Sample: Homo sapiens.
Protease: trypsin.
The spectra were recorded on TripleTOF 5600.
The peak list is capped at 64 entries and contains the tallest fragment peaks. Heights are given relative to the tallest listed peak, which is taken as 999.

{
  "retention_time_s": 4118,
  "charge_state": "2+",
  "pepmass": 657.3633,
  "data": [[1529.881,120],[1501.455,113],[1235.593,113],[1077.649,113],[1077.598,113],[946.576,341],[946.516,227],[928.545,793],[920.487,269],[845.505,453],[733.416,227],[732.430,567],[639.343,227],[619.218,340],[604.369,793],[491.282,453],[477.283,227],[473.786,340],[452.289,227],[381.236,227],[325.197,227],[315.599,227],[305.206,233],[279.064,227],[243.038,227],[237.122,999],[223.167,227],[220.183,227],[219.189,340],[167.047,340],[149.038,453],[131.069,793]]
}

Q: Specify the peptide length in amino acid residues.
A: Its length is 8 residues.

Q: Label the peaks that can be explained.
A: 237.122 y2 +FA | 491.282 b1 +(itraq8)-W | 604.369 b2 +L | 732.430 b3 +Q | 845.505 b4 +L | 946.576 b5 +T | 1077.598 b6 +M | 928.545 b5-H2O

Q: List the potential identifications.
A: (itraq8)-WLQLTMFA, probability 99%